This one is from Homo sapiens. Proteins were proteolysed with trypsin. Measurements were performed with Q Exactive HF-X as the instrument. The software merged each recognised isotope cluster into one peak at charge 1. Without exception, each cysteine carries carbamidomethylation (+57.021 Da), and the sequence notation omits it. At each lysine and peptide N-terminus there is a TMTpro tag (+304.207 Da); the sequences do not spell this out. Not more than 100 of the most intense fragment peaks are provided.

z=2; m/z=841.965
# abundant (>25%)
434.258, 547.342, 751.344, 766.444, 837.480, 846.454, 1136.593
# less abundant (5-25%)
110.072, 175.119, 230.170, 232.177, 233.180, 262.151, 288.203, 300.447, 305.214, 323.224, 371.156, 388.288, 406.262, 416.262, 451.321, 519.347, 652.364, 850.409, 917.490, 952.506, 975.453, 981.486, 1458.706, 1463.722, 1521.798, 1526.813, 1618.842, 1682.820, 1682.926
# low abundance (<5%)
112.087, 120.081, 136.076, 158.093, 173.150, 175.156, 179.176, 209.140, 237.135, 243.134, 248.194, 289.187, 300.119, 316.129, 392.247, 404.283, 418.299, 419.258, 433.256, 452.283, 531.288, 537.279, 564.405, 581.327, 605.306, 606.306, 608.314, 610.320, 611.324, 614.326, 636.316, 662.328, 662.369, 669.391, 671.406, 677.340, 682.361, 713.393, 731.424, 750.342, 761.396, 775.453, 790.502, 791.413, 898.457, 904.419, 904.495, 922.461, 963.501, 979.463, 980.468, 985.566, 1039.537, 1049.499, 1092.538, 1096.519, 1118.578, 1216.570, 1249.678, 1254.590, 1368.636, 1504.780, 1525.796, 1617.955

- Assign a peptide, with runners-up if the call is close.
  {"EIPSDAPW(diox)K": "fairly confident, 90%"}

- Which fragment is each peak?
  300.119 is internal PSD; 305.214 is tag ion; 316.129 is internal PW(diox); 371.156 is internal PSDA; 406.262 is a1; 434.258 is b1; 451.321 is y1; 519.347 is a2; 547.342 is b2; 652.364 is y2-NH3; 669.391 is y2; 731.424 is b4; 766.444 is y3; 837.480 is y4; 846.454 is b5; 917.490 is b6; 952.506 is y5; 1039.537 is y6; 1118.578 is y7-H2O; 1136.593 is y7; 1249.678 is y8; 1682.926 is precursor

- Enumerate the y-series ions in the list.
  y1, y2, y3, y4, y5, y6, y7 and y8.

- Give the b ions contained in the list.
  b1, b2, b4, b5 and b6.